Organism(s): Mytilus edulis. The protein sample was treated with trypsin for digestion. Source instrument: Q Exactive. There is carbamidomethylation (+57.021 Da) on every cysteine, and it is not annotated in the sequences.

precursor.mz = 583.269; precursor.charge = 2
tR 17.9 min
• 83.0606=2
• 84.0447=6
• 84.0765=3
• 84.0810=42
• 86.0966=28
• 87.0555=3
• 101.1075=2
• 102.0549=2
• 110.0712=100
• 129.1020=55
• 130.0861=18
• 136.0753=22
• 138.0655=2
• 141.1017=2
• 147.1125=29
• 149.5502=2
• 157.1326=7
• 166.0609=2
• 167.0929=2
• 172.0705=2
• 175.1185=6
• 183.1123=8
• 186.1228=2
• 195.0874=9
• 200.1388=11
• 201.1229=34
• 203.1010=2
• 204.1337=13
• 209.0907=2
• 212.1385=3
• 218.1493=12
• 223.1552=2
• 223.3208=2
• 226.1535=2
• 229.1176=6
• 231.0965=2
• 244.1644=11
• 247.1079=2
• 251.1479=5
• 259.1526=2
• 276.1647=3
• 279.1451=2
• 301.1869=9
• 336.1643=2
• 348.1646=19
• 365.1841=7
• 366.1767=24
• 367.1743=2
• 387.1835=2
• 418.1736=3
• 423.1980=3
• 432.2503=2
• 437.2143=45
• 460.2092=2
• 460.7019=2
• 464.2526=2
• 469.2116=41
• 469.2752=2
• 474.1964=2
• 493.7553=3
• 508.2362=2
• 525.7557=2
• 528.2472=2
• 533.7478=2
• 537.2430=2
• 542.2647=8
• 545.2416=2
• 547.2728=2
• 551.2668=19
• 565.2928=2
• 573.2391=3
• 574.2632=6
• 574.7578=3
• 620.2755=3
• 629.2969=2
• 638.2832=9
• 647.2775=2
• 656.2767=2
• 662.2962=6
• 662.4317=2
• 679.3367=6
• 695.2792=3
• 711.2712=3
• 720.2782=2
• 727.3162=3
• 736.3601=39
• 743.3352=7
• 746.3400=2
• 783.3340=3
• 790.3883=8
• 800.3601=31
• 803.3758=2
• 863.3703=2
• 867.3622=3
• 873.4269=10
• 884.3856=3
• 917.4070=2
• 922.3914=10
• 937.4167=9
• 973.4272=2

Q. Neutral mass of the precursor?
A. 1164.523 Da, the result of (m/z minus 1.00728) times 2.

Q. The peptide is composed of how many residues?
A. Length: 10 residues.

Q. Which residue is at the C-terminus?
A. K, lysine.

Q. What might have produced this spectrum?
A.
  EVM[Oxidation]KDDLDGK [90%]

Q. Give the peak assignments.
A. [(129.1020, "y1-18"), (84.0810, "immonium K-17"), (469.2116, "y8^2"), (201.1229, "a2"), (147.1125, "y1"), (86.0966, "immonium L/I"), (348.1646, "a3"), (130.0861, "y1-17"), (204.1337, "y2"), (873.4269, "y8-64"), (937.4167, "y8"), (790.3883, "y7"), (574.2632, "prec-18^2"), (84.0447, "immonium E-18"), (662.2962, "y6"), (229.1176, "b2"), (574.7578, "prec-17^2"), (460.2092, "y8-18^2"), (460.7019, "y8-17^2"), (387.1835, "y7-17^2"), (102.0549, "a1"), (101.1075, "immonium K"), (547.2728, "y5"), (186.1228, "y2-18"), (432.2503, "y4")]

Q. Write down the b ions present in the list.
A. b2.

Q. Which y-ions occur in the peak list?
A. y1, y2, y4, y5, y6, y7 and y8.